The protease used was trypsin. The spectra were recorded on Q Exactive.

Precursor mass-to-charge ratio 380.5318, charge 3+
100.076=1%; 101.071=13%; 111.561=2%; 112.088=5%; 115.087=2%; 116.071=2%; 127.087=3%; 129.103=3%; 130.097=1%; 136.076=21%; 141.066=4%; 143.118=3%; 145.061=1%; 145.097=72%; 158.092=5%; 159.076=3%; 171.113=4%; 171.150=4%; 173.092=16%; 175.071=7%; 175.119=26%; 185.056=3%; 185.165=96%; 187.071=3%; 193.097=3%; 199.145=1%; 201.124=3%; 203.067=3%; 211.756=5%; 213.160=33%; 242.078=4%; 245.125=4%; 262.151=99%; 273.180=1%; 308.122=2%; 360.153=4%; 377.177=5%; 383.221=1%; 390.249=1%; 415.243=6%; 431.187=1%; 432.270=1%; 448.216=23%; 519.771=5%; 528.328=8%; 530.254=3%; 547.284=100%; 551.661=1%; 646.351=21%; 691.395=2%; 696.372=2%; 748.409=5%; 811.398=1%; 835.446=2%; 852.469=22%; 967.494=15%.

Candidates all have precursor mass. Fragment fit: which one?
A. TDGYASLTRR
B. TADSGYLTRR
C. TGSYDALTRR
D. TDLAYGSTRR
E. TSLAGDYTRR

B
b and y ion matches: 4 for A, 8 for B, 5 for C, 3 for D and 3 for E.

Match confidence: firm
Labelled peaks: 145.10 (a2), 175.12 (y1), 852.47 (y7), 136.08 (immonium Y), 173.09 (b2), 967.49 (y8), 528.33 (y4-17), 415.24 (y3-17), 748.41 (y6-17), 112.09 (immonium R-17), 158.09 (y1-17), 519.77 (y9(2+)), 835.45 (y7-17), 691.40 (y5-17), 308.12 (int(SGY)), 383.22 (y6(2+)), 432.27 (y3), 273.18 (y4(2+))